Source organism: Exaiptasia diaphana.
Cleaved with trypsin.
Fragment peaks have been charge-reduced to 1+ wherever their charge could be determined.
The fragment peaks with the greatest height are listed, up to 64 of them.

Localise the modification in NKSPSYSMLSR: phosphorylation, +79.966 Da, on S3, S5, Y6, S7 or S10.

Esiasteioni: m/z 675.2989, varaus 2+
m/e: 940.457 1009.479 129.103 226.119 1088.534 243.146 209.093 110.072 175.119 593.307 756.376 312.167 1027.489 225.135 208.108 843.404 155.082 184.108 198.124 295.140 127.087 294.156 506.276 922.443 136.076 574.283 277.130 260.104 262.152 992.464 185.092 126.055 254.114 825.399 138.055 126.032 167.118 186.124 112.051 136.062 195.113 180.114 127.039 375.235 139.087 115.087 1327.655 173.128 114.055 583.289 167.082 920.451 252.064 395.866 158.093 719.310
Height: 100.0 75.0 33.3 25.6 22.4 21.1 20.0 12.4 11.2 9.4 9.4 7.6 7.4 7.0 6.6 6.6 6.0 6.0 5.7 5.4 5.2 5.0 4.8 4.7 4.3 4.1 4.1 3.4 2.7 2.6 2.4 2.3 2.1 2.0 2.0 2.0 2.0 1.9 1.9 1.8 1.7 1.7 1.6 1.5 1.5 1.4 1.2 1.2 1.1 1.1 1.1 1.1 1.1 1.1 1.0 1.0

S3 fits y_7 at 843.404 and y_8 at 940.457; the alternative, S5, fails to. With the modification on S3 there is a fit to y_6 at 756.376, y_7 at 843.404 and y_8 at 940.457; with it on Y6 there is not. What is seen for y_5 at 593.307, y_6 at 756.376 and y_8 at 940.457 fits S3 and does not fit S7. Position of the modification: S3. Written out: NKS[+79.9663]PSYSMLSR.

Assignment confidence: almost certain, 99%
Peak labels:
136.076	imm Y
158.093	y_1-NH3
167.082	internal-PS-H2O
175.119	y_1
185.092	internal-PS
225.135	b_2-H2O
226.119	b_2-NH3
243.146	b_2
262.152	y_2
312.167	b_3-H3PO4
375.235	y_3
506.276	y_4
593.307	y_5
756.376	y_6
825.399	y_7-H2O
843.404	y_7
922.443	y_8-H2O
940.457	y_8
1009.479	y_9-H3PO4